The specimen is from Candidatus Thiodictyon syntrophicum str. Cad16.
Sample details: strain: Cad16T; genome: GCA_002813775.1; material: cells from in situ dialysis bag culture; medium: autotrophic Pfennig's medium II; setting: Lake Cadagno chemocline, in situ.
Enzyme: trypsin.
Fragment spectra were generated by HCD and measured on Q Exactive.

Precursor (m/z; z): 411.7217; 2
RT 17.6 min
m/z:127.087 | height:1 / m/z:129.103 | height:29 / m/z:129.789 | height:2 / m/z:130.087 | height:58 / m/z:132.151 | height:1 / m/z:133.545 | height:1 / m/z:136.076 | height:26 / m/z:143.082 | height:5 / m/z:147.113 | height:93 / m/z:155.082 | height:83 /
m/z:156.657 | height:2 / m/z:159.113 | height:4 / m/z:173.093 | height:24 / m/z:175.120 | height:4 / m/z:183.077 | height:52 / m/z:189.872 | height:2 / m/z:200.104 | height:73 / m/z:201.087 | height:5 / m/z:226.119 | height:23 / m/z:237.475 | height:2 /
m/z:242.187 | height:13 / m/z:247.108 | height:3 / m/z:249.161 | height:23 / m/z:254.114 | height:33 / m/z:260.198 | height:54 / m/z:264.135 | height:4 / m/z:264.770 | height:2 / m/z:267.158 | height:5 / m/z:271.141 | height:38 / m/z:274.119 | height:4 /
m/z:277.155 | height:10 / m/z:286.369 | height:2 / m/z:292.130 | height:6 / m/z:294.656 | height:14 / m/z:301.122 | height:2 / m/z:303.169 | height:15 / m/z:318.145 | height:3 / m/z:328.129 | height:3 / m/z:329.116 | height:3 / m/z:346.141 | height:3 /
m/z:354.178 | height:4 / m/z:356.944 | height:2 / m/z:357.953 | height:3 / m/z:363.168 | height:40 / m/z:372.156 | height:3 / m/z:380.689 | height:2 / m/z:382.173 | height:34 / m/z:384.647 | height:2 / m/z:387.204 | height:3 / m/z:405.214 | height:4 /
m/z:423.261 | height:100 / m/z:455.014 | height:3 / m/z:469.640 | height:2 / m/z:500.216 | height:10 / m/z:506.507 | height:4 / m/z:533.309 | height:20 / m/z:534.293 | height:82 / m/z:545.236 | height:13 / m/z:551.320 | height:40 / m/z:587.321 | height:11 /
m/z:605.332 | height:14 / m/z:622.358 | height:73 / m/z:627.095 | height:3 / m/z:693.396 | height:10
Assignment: EAAQYLK - confident
Chemical formula: C37H59N9O12; Theoretical neutral mass: 821.4283 Da; Precursor mass error: +0.6 ppm; Explained intensity: 82%; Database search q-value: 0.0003; Species: Candidatus Thiodictyon; Measured neutral mass: 821.429 Da
Identified fragments:
m/z 147.113: y1
m/z 260.198: y2
m/z 423.261: y3
m/z 551.320: y4
m/z 622.358: y5
m/z 693.396: y6
m/z 201.087: b2
m/z 129.103: y1-18
m/z 130.087: y1-17
m/z 242.187: y2-18
m/z 533.309: y4-18
m/z 534.293: y4-17
m/z 605.332: y5-17
m/z 303.169: y5-17^2
m/z 183.077: b2-18
m/z 254.114: b3-18
m/z 382.173: b4-18
m/z 545.236: b5-18
m/z 173.093: a2
m/z 143.082: internal AA
m/z 200.104: internal AQ
m/z 249.161: internal YL-28
m/z 264.135: internal QY-28
m/z 271.141: internal AAQ
m/z 277.155: internal YL
m/z 292.130: internal QY
m/z 363.168: internal AQY
m/z 405.214: internal QYL
m/z 136.076: imm(Y)